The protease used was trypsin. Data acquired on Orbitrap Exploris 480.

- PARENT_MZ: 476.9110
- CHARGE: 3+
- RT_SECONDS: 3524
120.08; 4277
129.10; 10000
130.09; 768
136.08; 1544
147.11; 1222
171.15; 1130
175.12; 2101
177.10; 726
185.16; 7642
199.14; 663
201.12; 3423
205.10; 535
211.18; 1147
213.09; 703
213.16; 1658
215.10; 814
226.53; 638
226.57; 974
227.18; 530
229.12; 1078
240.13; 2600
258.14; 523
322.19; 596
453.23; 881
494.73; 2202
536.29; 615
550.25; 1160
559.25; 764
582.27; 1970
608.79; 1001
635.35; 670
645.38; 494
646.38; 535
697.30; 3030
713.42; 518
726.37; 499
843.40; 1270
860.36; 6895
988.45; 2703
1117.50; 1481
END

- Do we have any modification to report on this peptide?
  None.

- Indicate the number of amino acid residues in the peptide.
  11 residues.

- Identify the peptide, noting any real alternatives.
  LVVEKYDEMFR 99%

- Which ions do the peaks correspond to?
  120.08 → imm F
136.08 → imm Y
171.15 → int VV-CO
175.12 → y1+
185.16 → a2+
199.14 → int VV
201.12 → int VE-CO
213.16 → b2+
229.12 → int VE
240.13 → int EK-H2O
258.14 → int EK
322.19 → y2+
453.23 → y3+
494.73 → y7++
550.25 → y8-H2O++
559.25 → y8++
582.27 → y4+
608.79 → y9++
697.30 → y5+
860.36 → y6+
988.45 → y7+
1117.50 → y8+